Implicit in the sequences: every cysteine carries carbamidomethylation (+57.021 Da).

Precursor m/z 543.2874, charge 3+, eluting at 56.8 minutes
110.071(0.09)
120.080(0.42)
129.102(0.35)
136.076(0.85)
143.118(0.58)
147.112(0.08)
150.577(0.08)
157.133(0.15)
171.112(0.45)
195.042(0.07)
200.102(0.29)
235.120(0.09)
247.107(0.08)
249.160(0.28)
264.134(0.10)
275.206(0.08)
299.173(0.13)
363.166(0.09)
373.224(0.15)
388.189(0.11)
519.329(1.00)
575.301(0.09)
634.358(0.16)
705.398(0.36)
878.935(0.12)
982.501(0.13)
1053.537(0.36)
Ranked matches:
#1 VAQYLANYADPFKK (prob. 99%)
Modified residues: none
Backbone bonds with an ion: 9 of 13
Identified fragments:
mz,ion
147.11,y1
275.21,y2
519.33,y4
634.36,y5
705.40,y6
982.50,y8
1053.54,y9
171.11,b2
299.17,b3
129.10,y1-H2O
575.30,y10-NH3++
143.12,a2
200.10,int. AQ
363.17,int. AQY
373.22,int. PFK
120.08,F immonium
136.08,Y immonium

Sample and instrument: Sample details: organism: Medusavirus; material: purified virus particles; extract: whole virion proteins, tryptic digest; genome: AP018495. The digest was prepared with trypsin. Spectrometer: Q Exactive Plus.